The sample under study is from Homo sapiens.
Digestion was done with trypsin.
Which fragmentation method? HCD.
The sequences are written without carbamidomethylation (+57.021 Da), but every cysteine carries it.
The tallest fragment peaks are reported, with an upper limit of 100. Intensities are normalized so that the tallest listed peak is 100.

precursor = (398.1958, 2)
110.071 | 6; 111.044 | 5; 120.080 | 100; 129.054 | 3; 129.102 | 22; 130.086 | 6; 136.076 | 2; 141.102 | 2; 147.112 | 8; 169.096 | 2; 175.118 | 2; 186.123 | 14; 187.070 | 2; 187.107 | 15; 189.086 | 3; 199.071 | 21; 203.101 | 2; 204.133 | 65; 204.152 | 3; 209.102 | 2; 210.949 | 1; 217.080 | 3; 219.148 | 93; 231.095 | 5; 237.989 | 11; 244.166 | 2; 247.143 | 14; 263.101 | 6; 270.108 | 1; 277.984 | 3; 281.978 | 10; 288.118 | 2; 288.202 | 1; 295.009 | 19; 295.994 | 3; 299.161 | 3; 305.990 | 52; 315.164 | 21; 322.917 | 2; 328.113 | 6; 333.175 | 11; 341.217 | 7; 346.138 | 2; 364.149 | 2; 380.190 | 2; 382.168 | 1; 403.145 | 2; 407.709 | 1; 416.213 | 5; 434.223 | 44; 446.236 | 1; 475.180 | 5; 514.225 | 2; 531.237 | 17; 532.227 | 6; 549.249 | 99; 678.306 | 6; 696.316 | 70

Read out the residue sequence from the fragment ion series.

For the precursor at m/z 398.1958 in charge state 2+, the neutral mass is 794.377 Da.

In the y series, reading runs from the C-terminus and begins at water plus a proton (19.018):
y1 147.112: +128.094 = K
y2 204.133: +57.021 = G
y3 333.175: +129.042 = E
y4 434.223: +101.048 = T
y5 549.249: +115.026 = D
y6 696.316: +147.067 = F
Last y ion to MH+: 99.07 = V

The peptide in the match is VFDTEGK, at 794.381 Da by calculation.

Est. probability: 99%
Peak labels: 147.112 y1, 204.133 y2, 333.175 y3, 434.223 y4, 549.249 y5, 696.316 y6, 247.143 b2, 129.102 y1-H2O, 130.086 y1-NH3, 186.123 y2-H2O, 187.107 y2-NH3, 315.164 y3-H2O, 416.213 y4-H2O, 209.102 y4-NH3++, 531.237 y5-H2O, 532.227 y5-NH3, 678.306 y6-H2O, 219.148 a2, 187.070 internal EG, 189.086 internal DT-CO, 199.071 internal DT-H2O, 203.101 internal TE-CO, 217.080 internal DT, 231.095 internal TE, 263.101 internal FD, 270.108 internal TEG-H2O, 288.118 internal TEG, 346.138 internal FDT-H2O, 364.149 internal FDT, 403.145 internal DTEG, 120.080 F immonium